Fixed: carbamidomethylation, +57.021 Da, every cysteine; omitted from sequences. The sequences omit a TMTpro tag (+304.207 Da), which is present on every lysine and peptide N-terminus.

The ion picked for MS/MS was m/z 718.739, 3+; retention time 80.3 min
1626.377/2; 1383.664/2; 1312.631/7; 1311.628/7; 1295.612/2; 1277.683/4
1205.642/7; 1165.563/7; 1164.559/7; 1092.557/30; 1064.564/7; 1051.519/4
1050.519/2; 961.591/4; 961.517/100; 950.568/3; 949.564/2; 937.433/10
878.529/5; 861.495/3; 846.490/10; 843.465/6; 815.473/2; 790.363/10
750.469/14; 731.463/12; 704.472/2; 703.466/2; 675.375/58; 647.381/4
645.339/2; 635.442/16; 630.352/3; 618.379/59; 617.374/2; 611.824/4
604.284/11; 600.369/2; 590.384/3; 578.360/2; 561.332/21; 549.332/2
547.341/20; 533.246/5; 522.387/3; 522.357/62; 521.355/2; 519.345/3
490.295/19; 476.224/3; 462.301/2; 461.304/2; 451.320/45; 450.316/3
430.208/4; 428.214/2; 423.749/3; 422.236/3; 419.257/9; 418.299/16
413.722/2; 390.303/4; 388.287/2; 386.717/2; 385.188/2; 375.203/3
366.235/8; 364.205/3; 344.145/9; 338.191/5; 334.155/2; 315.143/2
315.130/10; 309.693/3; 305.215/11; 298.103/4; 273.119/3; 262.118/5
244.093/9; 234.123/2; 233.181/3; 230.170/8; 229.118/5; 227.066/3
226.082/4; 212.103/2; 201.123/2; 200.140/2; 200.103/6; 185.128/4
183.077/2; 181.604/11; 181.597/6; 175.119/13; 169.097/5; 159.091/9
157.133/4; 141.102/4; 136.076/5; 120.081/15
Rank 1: LEALDDMLAQDIAK
Estimated probability: 0.99
Alternative assignments: none
PTMs: only the fixed ones; Calculated mass: 2153.1899 Da; Explained intensity: 56%; Organism: Mus musculus; Peptide ends: one end was not made by the enzyme; Order not fixed by the main ion series: none
Ions assigned: 157.133 is int(AL-CO), 185.128 is int(AL), 200.103 is int(AQ), 201.123 is int(LD-CO), 229.118 is int(LD), 244.093 is int(QD), 305.215 is whole tag, 315.130 is int(AQD), 344.145 is int(LDD), 390.303 is a1+, 418.299 is b1+, 428.214 is int(LAQD), 451.320 is y1+, 519.345 is a2+, 522.357 is y2+, 547.341 is b2+, 590.384 is a3+, 600.369 is b3-H2O+, 618.379 is b3+, 635.442 is y3+, 703.466 is a4+, 731.463 is b4+, 750.469 is y4+, 846.490 is b5+, 861.495 is y5-NH3+, 878.529 is y5+, 949.564 is y6+, 950.568 is y6+ 13C, 961.517 is b6+, 1064.564 is a7+, 1092.557 is b7+, 1205.642 is b8+

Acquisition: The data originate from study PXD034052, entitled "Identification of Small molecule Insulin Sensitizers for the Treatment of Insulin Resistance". The sample material stems from Mus musculus. The sample: multiplex: pooled TMTpro-16plex channels of mixed experimental conditions. The digest was prepared with trypsin. Instrument: Orbitrap Eclipse; fragmentation: HCD.